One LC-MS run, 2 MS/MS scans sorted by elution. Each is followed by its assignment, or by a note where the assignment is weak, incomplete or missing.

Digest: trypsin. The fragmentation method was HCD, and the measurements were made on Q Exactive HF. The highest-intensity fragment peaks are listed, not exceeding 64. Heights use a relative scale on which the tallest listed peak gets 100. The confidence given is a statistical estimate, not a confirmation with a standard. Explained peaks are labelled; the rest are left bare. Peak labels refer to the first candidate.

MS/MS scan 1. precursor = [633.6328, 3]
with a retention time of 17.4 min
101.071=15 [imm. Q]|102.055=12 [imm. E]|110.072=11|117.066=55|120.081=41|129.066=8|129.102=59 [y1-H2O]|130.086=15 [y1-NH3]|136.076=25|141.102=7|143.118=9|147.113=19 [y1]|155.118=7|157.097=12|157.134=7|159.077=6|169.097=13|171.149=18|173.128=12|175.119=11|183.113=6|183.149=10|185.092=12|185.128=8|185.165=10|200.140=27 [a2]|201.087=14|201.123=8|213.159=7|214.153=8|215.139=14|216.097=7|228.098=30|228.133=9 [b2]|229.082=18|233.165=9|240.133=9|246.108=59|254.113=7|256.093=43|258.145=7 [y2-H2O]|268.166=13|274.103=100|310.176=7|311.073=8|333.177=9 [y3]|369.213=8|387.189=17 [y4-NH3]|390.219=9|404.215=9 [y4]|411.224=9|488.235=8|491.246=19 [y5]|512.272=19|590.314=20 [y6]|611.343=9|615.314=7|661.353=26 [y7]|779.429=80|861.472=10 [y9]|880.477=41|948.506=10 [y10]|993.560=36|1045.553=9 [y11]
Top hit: NIM[+15.9949]M[+31.9898]TQSPSSLAVSAGEK 0.85
Elemental formula: C76H131N21O31S2

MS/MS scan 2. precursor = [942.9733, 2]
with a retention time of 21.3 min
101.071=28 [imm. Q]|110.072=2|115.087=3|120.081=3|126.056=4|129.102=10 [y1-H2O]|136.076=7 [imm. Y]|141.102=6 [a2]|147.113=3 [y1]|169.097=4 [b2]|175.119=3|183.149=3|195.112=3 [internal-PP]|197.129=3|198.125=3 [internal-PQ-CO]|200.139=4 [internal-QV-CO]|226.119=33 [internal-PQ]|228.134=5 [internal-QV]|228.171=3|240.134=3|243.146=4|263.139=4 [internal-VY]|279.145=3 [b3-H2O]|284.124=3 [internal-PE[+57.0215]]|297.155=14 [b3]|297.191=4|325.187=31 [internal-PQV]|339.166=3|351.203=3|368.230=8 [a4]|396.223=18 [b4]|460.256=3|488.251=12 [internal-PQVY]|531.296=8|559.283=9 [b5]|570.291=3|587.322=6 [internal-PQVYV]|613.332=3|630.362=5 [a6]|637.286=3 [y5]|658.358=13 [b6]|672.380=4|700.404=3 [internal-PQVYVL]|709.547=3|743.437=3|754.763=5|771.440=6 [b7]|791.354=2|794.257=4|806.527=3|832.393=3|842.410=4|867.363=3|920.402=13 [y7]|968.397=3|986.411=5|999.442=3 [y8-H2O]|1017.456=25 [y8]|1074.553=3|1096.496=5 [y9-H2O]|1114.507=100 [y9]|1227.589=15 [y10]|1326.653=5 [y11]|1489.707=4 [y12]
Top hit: APQVYVLPPPE[+57.0215]EEMTK 0.60